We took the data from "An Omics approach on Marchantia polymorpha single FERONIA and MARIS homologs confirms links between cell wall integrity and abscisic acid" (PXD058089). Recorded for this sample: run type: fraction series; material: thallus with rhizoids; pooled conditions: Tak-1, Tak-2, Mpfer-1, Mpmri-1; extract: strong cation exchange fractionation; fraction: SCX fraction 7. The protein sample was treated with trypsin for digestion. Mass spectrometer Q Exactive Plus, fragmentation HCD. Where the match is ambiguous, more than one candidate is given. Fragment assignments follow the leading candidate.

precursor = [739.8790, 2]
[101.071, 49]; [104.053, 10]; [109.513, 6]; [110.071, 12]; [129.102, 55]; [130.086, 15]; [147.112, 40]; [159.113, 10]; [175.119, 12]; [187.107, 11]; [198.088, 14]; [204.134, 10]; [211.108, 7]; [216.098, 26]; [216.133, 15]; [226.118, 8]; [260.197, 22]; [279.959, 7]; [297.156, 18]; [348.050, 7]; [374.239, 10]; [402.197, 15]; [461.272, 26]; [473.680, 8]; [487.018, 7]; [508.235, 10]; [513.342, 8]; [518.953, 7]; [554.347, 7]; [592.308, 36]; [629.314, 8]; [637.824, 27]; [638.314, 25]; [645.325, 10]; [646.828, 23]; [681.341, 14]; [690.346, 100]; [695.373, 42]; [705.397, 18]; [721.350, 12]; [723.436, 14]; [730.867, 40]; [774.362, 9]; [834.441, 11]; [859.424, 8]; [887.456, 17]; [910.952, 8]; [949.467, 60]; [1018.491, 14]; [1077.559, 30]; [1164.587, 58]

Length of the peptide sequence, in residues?
Residue count: 13.

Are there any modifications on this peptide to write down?
None.

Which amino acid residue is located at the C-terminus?
Lysine, written K.

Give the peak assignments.
690.346 → y12^2
949.467 → y8
1164.587 → y10
129.102 → y1-18
101.071 → Imm-Q
147.112 → y1
730.867 → precursor-18^2
592.308 → y5
1077.559 → y9
637.824 → y11-18^2
216.098 → int. SQ
461.272 → y4
638.314 → y11-17^2
646.828 → y11^2
260.197 → y2
297.156 → b3-18
705.397 → y6
887.456 → b8
130.086 → y1-17
402.197 → b4
216.133 → int. SK
681.341 → y12-18^2
1018.491 → b9
198.088 → int. SQ-18
187.107 → b2
834.441 → y7
104.053 → Imm-M
645.325 → b6
374.239 → y3
159.113 → a2
774.362 → b7

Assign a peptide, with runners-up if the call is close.
VSQSKDEIMSNLK
Assignment confidence: 99%

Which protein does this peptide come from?
Ribosomal L1 domain-containing protein 1 (Mp_1g11260, A0AAF6ANY6), residues 194 to 206; it is shared, with other genes numbering 1.

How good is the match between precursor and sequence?
The calculated m/z is 739.8796, so the error is -0.8 ppm.

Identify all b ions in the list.
b2, b4, b6, b7, b8 and b9.